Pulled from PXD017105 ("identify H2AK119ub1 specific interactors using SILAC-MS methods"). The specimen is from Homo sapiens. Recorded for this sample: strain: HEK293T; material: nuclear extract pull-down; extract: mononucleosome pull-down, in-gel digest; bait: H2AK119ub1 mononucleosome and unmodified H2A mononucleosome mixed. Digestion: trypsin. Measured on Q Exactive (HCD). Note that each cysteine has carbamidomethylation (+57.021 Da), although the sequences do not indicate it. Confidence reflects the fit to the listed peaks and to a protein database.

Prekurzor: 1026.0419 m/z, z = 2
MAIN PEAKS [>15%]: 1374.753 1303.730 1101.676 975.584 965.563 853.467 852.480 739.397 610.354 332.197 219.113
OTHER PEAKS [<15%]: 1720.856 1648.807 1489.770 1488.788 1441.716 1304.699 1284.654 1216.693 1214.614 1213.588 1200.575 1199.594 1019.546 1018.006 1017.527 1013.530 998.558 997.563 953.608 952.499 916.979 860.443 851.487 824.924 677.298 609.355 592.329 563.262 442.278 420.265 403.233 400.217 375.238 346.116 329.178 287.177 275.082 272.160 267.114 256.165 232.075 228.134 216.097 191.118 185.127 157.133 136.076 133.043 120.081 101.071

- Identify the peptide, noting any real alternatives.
  - FALACNASDK[Label:13C(6)15N(2)]IIEPIQSR[Label:13C(6)15N(4)] 0.99

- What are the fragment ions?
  {"185.127": "y1 +R[Label:13C(6)15N(4)]", "272.160": "y2 +S", "400.217": "y3 +Q", "610.354": "y5 +PI", "739.397": "y6 +E", "852.480": "y7 +I", "965.563": "y8 +I", "1101.676": "y9 +K[Label:13C(6)15N(2)]", "1216.693": "y10 +D", "1303.730": "y11 +S", "1374.753": "y12 +A", "824.924": "y14 2+ +CN", "860.443": "y15 2+ +A", "916.979": "y16 2+ +L", "952.499": "y17 2+ +A", "219.113": "b2 +FA", "332.197": "b3 +L", "403.233": "b4 +A", "563.262": "b5 +C", "677.298": "b6 +N", "1199.594": "b11", "1441.716": "b13 +IE", "191.118": "a2", "375.238": "a4", "1017.527": "parent-NH3 2+", "216.097": "int. QS", "232.075": "int. AC", "256.165": "int. ALA", "275.082": "int. CN", "346.116": "int. ACN", "101.071": "immonium Q", "120.081": "immonium F", "133.043": "immonium C(cam)"}